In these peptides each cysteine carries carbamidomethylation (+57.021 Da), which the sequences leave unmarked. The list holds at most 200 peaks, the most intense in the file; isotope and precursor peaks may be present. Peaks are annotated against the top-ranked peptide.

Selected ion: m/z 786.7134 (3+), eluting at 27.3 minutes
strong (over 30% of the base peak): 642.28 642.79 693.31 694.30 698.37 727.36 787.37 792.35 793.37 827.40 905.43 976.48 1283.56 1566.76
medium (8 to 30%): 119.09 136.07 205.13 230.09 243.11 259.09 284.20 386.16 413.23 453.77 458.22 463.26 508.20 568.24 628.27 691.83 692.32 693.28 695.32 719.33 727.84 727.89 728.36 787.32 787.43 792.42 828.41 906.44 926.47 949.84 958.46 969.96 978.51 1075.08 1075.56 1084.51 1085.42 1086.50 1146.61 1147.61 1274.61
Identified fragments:
691.83: b12++
693.31: y7
698.37: b6
727.36: b13++
827.40: b7
828.41: b7 iso1
905.43: y9
906.44: y9 iso1
958.46: y10-H2O
976.48: y10
1075.56: y11
1084.51: b9
1146.61: y12
1283.56: b11
1566.76: b14
Assignment: NFSHIVEPCQAVALVGQSGCGK [high, 90%]
Modifications: only the fixed ones
Error: -3.1 ppm
Explained intensity: 40%
Backbone bonds with an ion: 9 of 21
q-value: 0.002
From protein: ABC transporter, ATP-binding protein (T265_13344, A0A075A1W2)
Protein positions: 979-1000
Neutral mass: 2357.118 Da
Residues the ladder does not order: N1-V6, P8-C9, G16-K22

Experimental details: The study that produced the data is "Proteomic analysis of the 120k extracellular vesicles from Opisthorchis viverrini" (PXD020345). The sample analysed here came from Opisthorchis viverrini. Sample conditions: material: 120k extracellular vesicles from adult worm excretory/secretory products; medium: RPMI 1640 with 1% glucose; fraction: gel slice 1. Proteolytic enzyme: trypsin. Instrument for these spectra: TripleTOF 6600.